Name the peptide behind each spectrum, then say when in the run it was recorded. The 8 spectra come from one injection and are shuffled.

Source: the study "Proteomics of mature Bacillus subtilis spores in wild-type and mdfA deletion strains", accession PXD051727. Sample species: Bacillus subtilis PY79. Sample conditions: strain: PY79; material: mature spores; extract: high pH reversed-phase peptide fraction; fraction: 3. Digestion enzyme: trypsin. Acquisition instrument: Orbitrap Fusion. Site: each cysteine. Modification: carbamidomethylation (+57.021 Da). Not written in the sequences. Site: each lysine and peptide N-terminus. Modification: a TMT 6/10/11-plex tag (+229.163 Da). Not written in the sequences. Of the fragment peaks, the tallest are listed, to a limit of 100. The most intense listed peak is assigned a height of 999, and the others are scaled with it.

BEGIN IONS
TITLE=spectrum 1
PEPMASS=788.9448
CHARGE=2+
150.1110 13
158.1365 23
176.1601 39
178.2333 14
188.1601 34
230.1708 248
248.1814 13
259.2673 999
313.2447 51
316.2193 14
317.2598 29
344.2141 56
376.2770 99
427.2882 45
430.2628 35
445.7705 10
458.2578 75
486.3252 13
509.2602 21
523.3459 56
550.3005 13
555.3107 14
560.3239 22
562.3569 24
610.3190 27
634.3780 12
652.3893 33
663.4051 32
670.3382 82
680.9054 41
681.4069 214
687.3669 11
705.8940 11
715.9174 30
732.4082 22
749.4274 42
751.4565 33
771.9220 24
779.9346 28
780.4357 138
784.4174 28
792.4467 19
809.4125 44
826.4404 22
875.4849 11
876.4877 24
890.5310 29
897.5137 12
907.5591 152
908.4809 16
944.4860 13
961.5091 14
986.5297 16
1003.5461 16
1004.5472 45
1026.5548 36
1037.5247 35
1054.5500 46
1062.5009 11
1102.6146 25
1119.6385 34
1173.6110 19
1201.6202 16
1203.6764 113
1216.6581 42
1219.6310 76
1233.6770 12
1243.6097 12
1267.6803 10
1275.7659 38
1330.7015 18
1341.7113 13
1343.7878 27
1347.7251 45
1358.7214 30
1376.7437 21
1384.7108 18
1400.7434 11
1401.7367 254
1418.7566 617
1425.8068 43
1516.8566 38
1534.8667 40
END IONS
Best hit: NNPDRVEFK
Probability: 99%
Not ruled out: none close
Marked peaks:
376.2770  y1
523.3459  y2
652.3893  y3
751.4565  y4
907.5591  y5
1119.6385  y7
560.3239  y7++
1233.6770  y8
344.2141  b1
458.2578  b2
555.3107  b3
670.3382  b4
826.4404  b5
1054.5500  b7
1201.6202  b8
634.3780  y3-H2O
890.5310  y5-NH3
445.7705  y5-NH3++
1102.6146  y7-NH3
1216.6581  y8-NH3
809.4125  b5-NH3
908.4809  b6-NH3
1037.5247  b7-NH3
316.2193  a1
430.2628  a2
1026.5548  a7
780.4357  p-NH3++
230.1708  tag ion
tR = 34.0 min

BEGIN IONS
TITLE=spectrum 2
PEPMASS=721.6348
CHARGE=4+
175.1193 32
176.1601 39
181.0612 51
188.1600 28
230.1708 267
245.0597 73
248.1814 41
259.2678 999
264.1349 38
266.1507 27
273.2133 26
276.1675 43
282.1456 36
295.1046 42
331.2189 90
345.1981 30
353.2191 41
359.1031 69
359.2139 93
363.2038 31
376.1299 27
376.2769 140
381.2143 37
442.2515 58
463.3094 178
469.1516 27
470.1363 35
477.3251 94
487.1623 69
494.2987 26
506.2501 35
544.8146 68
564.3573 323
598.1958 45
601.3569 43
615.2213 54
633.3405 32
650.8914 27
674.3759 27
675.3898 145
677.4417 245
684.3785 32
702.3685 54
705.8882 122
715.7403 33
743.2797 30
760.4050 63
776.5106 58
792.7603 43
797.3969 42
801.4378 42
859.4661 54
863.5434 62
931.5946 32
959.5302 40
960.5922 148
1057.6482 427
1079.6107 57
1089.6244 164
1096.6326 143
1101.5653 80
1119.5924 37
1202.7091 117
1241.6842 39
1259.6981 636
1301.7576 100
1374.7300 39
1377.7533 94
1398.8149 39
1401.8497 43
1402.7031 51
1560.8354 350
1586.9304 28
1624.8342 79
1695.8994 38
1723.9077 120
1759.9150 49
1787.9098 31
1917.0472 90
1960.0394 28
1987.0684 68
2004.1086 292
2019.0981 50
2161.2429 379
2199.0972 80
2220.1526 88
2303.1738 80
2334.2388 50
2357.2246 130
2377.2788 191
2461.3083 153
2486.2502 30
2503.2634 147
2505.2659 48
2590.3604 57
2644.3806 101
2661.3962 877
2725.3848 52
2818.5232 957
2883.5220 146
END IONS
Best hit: EM[Oxidation]PYVTGKEDYPPARPDSK
Probability: 98%
Not ruled out: none close
Marked peaks:
376.2769  y1
463.3094  y2
675.3898  y4
1096.6326  y8
1259.6981  y9
1374.7300  y10
959.5302  y13++
2019.0981  y14
359.2139  b1
506.2501  b2
1624.8342  b10
1787.9098  b11
1079.6107  y8-NH3
1241.6842  y9-H2O
2461.3083  y18-CH4SO
442.2515  b2-CH4SO
702.3685  b4-CH4SO
801.4378  b5-CH4SO
1560.8354  b10-CH4SO
1723.9077  b11-CH4SO
2357.2246  b17-CH4SO
331.2189  a1
1759.9150  a11
2883.5220  p
230.1708  tag ion
tR = 41.6 min

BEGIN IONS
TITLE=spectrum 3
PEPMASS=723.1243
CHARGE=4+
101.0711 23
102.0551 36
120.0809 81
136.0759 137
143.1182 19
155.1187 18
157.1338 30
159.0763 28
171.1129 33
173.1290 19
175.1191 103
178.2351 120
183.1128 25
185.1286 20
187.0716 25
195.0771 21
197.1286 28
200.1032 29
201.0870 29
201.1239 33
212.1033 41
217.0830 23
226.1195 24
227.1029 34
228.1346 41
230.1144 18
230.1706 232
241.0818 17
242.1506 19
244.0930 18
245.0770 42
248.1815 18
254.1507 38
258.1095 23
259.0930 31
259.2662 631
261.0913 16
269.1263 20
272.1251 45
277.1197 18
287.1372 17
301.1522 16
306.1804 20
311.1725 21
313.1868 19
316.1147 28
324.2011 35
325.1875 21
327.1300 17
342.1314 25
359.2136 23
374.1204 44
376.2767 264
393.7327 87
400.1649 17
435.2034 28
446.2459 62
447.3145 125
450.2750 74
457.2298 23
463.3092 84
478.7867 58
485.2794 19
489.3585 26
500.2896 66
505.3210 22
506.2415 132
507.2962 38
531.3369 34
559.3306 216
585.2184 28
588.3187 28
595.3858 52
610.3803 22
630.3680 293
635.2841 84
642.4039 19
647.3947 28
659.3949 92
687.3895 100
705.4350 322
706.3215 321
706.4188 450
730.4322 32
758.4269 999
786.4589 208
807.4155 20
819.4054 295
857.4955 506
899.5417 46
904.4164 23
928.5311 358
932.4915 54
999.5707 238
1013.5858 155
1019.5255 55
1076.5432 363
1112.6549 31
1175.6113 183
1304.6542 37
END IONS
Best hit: ESIAQVAAISAADEEVGSLIAEAMER
Probability: 99%
Not ruled out: none close
Marked peaks:
175.1191  y1
435.2034  y3
506.2415  y4
635.2841  y5
706.3215  y6
819.4054  y7
932.4915  y8
1019.5255  y9
1076.5432  y10
1175.6113  y11
1304.6542  y12
359.2136  b1
446.2459  b2
559.3306  b3
630.3680  b4
758.4269  b5
857.4955  b6
928.5311  b7
999.5707  b8
1112.6549  b9
287.1372  y2-NH3
531.3369  a3
730.4322  a5
143.1182  internal-VA-CO
157.1338  internal-IA-CO
159.0763  internal-SA
171.1129  internal-VA
173.1290  internal-SI-CO
183.1128  internal-SI-H2O
185.1286  internal-IA
187.0716  internal-AD
200.1032  internal-AQ
201.0870  internal-AE
201.1239  internal-SI
212.1033  internal-SAA-H2O
217.0830  internal-DE-CO
228.1346  internal-QV
230.1144  internal-SAA
241.0818  internal-EE-H2O
242.1506  internal-VAA
245.0770  internal-DE
258.1095  internal-AAD
259.0930  internal-EE
261.0913  internal-ME
272.1251  internal-AEA
313.1868  internal-IAQ
316.1147  internal-ADE
374.1204  internal-DEE
101.0711  imm(Q)
102.0551  imm(E)
230.1706  tag ion
tR = 113.1 min

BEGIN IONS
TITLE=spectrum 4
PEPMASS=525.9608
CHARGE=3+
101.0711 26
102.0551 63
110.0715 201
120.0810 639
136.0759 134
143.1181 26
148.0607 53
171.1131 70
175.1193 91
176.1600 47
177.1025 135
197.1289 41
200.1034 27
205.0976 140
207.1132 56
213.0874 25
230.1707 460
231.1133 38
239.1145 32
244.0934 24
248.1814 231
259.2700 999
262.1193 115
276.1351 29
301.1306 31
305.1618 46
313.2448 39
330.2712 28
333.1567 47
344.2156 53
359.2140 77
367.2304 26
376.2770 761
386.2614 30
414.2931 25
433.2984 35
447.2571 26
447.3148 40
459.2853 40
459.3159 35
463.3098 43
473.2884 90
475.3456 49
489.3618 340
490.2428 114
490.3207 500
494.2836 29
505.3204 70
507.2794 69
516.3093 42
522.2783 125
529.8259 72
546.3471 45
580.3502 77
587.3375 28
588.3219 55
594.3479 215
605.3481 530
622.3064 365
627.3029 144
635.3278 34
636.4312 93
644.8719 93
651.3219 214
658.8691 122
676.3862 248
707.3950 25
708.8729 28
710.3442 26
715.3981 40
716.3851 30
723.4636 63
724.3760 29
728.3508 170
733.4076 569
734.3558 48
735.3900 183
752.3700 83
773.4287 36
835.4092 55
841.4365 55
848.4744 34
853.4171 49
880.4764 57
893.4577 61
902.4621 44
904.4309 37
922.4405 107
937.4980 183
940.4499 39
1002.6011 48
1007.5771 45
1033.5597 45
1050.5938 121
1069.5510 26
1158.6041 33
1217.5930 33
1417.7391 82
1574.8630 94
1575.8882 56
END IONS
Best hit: EYETTSFLK
Probability: 99%
Not ruled out: none close
Marked peaks:
376.2770  y1
489.3618  y2
636.4312  y3
723.4636  y4
359.2140  b1
522.2783  b2
651.3219  b3
752.3700  b4
853.4171  b5
940.4499  b6
734.3558  b4-H2O
835.4092  b5-H2O
922.4405  b6-H2O
494.2836  a2
724.3760  a4
102.0551  imm(E)
120.0810  imm(F)
136.0759  imm(Y)
230.1707  tag ion
tR = 63.0 min

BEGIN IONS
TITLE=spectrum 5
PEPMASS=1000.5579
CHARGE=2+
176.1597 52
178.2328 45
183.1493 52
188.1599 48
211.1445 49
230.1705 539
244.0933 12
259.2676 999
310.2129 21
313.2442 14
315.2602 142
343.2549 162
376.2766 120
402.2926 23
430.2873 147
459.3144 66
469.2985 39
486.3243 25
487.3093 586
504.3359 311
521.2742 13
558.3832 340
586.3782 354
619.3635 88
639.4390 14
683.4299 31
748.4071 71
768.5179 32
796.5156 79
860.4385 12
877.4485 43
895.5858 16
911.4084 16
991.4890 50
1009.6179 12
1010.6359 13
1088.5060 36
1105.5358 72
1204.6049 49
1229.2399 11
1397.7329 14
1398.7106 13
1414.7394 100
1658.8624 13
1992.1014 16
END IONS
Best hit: ISGVPIVNNEEDQK
Probability: 99%
Not ruled out: none close
Marked peaks:
376.2766  y1
504.3359  y2
619.3635  y3
748.4071  y4
877.4485  y5
991.4890  y6
1105.5358  y7
1204.6049  y8
1414.7394  y10
343.2549  b1
430.2873  b2
487.3093  b3
586.3782  b4
683.4299  b5
796.5156  b6
895.5858  b7
486.3243  y2-H2O
1088.5060  y7-NH3
469.2985  b3-H2O
315.2602  a1
402.2926  a2
459.3144  a3
558.3832  a4
768.5179  a6
183.1493  internal-PI-CO
211.1445  internal-PI
244.0933  internal-NE
310.2129  internal-VPI
230.1705  tag ion
tR = 61.3 min

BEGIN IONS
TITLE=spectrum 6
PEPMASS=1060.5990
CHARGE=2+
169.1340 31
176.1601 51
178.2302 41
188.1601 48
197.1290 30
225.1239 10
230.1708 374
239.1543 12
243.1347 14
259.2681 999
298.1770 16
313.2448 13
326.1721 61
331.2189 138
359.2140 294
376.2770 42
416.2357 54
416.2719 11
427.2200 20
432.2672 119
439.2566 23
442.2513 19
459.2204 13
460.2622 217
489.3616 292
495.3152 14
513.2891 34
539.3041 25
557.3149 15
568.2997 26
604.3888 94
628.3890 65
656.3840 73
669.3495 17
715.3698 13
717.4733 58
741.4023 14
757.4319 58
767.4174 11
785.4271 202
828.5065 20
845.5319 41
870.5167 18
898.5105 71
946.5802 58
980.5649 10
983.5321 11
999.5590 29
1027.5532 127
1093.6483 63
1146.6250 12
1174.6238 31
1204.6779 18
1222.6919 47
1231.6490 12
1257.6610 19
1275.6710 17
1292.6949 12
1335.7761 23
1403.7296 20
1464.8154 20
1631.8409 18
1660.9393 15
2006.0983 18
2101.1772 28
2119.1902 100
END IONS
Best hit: ETPVELEFTQIDKL
Probability: 99%
Not ruled out: none close
Marked peaks:
489.3616  y2
604.3888  y3
717.4733  y4
845.5319  y5
946.5802  y6
1093.6483  y7
1222.6919  y8
1335.7761  y9
1464.8154  y10
1660.9393  y12
359.2140  b1
460.2622  b2
557.3149  b3
656.3840  b4
785.4271  b5
898.5105  b6
1027.5532  b7
1174.6238  b8
1275.6710  b9
1403.7296  b10
1631.8409  b12
828.5065  y5-NH3
1204.6779  y8-H2O
442.2513  b2-H2O
539.3041  b3-H2O
767.4174  b5-H2O
1257.6610  b9-H2O
331.2189  a1
432.2672  a2
628.3890  a4
757.4319  a5
870.5167  a6
999.5590  a7
1146.6250  a8
169.1340  internal-PV-CO
197.1290  internal-PV
225.1239  internal-EL-H2O
243.1347  internal-EL
298.1770  internal-TPV
326.1721  internal-PVE
427.2200  internal-TPVE
439.2566  internal-PVEL
568.2997  internal-PVELE
715.3698  internal-PVELEF
230.1708  tag ion
tR = 96.8 min

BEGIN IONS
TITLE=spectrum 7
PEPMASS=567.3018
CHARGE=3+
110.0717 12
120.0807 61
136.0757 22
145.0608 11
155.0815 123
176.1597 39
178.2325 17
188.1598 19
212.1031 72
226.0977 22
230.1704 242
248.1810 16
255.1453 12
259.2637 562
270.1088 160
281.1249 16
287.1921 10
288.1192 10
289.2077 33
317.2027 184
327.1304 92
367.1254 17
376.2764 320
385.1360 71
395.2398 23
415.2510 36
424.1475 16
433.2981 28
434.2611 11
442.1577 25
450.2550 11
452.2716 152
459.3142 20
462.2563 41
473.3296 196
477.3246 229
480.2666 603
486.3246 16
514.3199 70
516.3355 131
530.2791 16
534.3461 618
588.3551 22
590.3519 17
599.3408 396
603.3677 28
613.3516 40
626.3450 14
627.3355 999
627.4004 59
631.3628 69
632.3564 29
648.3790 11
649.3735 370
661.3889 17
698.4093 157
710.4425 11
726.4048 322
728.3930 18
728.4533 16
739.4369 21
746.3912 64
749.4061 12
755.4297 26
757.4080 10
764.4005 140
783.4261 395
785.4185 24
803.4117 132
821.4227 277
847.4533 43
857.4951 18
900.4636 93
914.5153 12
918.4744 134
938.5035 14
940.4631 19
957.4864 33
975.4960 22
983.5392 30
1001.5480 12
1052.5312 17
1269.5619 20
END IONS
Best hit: SYFVGPGDNGTK
Probability: 90%
Not ruled out: none close
Marked peaks:
376.2764  y1
477.3246  y2
534.3461  y3
317.2027  b1
480.2666  b2
627.3355  b3
726.4048  b4
783.4261  b5
1052.5312  b8
459.3142  y2-H2O
516.3355  y3-H2O
631.3628  y4-NH3
746.3912  y5-NH3
803.4117  y6-NH3
900.4636  y7-NH3
957.4864  y8-NH3
462.2563  b2-H2O
289.2077  a1
452.2716  a2
599.3408  a3
698.4093  a4
755.4297  a5
155.0815  internal-GP
212.1031  internal-GPG
270.1088  internal-PGD
327.1304  internal-GPGD
120.0807  imm(F)
136.0757  imm(Y)
230.1704  tag ion
Probable second peptide in the scan: GQVLTEGSIDPK, 3+, precursor 568.00. Ions: b2 415.2510, y2 473.3296, b3 514.3199, y3 588.3551, b4 627.4004, b5 728.4533, b6 857.4951, b7 914.5153, b8 1001.5480
tR = 51.0 min

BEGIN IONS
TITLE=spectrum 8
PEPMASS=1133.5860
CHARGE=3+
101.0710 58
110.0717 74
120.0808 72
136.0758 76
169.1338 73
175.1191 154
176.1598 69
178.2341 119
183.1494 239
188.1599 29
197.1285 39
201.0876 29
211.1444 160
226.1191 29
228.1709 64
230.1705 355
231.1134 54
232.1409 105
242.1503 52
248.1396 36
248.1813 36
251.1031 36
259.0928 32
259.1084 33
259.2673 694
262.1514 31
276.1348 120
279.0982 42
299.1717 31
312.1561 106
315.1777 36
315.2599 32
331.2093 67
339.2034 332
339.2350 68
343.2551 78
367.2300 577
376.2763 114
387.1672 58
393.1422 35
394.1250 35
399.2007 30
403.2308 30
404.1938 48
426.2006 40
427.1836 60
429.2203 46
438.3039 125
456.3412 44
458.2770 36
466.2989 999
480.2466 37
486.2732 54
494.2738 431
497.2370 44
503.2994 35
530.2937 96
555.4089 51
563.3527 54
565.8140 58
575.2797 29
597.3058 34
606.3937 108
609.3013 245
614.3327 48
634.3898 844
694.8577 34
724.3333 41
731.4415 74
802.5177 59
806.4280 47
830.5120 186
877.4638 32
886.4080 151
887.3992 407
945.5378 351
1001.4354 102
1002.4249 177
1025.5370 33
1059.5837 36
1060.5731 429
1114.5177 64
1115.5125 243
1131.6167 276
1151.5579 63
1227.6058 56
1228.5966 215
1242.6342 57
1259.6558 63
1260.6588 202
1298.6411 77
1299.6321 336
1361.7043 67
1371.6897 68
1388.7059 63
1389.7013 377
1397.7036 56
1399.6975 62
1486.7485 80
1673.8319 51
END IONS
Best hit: HVPAPVDNAEEPLQFQVALLDYNDYVGR
Probability: 90%
Not ruled out: none close
Marked peaks:
175.1191  y1
232.1409  y2
331.2093  y3
494.2738  y4
609.3013  y5
886.4080  y7
1001.4354  y8
1114.5177  y9
1227.6058  y10
1298.6411  y11
1397.7036  y12
367.2300  b1
466.2989  b2
563.3527  b3
634.3898  b4
731.4415  b5
830.5120  b6
945.5378  b7
1059.5837  b8
530.2937  b8++
565.8140  b9++
1259.6558  b10
1388.7059  b11
694.8577  b11++
1242.6342  b10-NH3
1371.6897  b11-NH3
339.2350  a1
438.3039  a2
606.3937  a4
802.5177  a6
169.1338  internal-VP-CO
183.1494  internal-PL-CO
197.1285  internal-VP
201.0876  internal-AE
211.1444  internal-PL
242.1503  internal-LQ
248.1396  internal-QF-CO
251.1031  internal-DY-CO
259.0928  internal-EE
276.1348  internal-QF
279.0982  internal-DY
299.1717  internal-QVA
312.1561  internal-PVD
339.2034  internal-PLQ
393.1422  internal-DYN
404.1938  internal-QFQ
426.2006  internal-PVDN
427.1836  internal-AEEP
480.2466  internal-PAPVD
486.2732  internal-PLQF
497.2370  internal-PVDNA
614.3327  internal-PLQFQ
101.0710  imm(Q)
110.0717  imm(H)
120.0808  imm(F)
136.0758  imm(Y)
230.1705  tag ion
tR = 98.3 min